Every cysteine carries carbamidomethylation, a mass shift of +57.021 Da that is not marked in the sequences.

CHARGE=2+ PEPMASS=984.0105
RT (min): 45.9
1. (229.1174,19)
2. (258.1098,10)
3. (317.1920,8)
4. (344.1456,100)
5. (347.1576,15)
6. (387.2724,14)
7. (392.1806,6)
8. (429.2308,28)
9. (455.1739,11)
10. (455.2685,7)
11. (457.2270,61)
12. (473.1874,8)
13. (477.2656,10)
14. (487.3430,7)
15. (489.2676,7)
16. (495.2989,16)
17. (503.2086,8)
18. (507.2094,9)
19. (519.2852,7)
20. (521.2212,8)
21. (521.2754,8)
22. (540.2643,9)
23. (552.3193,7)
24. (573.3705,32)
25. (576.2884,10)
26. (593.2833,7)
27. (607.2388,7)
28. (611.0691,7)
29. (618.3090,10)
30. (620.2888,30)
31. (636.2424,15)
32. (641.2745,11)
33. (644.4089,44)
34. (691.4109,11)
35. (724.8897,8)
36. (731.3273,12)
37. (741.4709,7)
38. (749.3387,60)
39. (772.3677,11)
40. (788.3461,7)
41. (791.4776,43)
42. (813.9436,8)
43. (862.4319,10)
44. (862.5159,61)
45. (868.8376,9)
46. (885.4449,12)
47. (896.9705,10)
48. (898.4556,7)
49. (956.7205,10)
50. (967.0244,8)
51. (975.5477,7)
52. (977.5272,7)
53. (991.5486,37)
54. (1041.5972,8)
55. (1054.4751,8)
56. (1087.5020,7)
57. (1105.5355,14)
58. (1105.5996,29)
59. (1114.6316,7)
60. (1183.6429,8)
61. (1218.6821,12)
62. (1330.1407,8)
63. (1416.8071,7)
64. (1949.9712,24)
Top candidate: DIDLYELNEAFASVVLR
Est. probability: 0.99
Runners-up: none close
PTMs: none
Formula: C89H139N21O29
Mass error: +0.9 ppm
Matched intensity: 60%
Bond coverage: 12 of 16
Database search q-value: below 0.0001
Protein match: 3-ketoacyl-CoA thiolase (CCNA_00075, A0A0H3C565)
Organism: Caulobacter vibrioides
Observed mass: 1966.006 Da
Residues the ladder does not order: D1-I2, S13-V14, V15-R17
Labelled peaks: 344.1456 is b3, 457.2270 is b4, 862.5159 is y8, 749.3387 is b6, 644.4089 is y6, 791.4776 is y7, 991.5486 is y9, 573.3705 is y5, 620.2888 is b5, 1105.5996 is y10, 429.2308 is a4, 229.1174 is b2, 387.2724 is y3, 731.3273 is b6-H2O, 1218.6821 is y11, 862.4319 is b7, 521.2212 is int DLYE, 519.2852 is int LYEL, 1087.5020 is b9-H2O, 392.1806 is int DLY

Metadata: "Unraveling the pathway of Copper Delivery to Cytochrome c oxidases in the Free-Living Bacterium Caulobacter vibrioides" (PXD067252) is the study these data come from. Biological source: Caulobacter vibrioides NA1000. Recorded for this sample: strain: NA1000; material: whole cells. Cleavage enzyme: trypsin. Which instrument? timsTOF Pro.